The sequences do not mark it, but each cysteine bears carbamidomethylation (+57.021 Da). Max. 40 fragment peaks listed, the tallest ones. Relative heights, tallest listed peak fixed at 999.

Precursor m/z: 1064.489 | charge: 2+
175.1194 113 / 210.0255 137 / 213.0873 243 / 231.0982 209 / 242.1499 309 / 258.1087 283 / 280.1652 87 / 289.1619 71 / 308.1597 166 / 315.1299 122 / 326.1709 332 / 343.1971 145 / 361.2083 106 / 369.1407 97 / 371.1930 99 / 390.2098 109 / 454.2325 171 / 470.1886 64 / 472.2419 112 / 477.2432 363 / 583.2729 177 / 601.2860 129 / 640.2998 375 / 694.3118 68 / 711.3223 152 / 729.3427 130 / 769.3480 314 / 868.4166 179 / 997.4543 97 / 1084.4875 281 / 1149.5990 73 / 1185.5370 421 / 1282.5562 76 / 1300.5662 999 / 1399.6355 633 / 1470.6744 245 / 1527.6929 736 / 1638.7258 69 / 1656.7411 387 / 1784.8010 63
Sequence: ETLQEGAVDTSEVEYSTNR, 99%
Molecular formula: C87H138N24O38
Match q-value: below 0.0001
Protein: Uncharacterized protein (LtaPh_1912651, A0A640KEC3)
Organism: Leishmania tarentolae
Precursor neutral mass: 2126.963 Da
Identified fragments:
175.1194 → y1
213.0873 → b2-H2O
231.0982 → b2
242.1499 → LQ internal
258.1087 → QE internal
289.1619 → y2
315.1299 → QEG internal
326.1709 → b3-H2O
343.1971 → TLQ internal
371.1930 → LQE internal
390.2098 → y3
454.2325 → b4-H2O
472.2419 → b4
477.2432 → y4
583.2729 → b5-H2O
601.2860 → b5
640.2998 → y5
729.3427 → b7
769.3480 → y6
868.4166 → y7
997.4543 → y8
1084.4875 → y9
1185.5370 → y10
1282.5562 → y11-H2O
1300.5662 → y11
1399.6355 → y12
1470.6744 → y13
1527.6929 → y14
1638.7258 → y15-H2O
1656.7411 → y15
1784.8010 → y16

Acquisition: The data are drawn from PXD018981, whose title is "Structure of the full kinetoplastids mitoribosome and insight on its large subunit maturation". The study covers Leishmania tarentolae and Trypanosoma cruzi cruzi. Digest: trypsin. Instrument and fragmentation method: Q Exactive, HCD.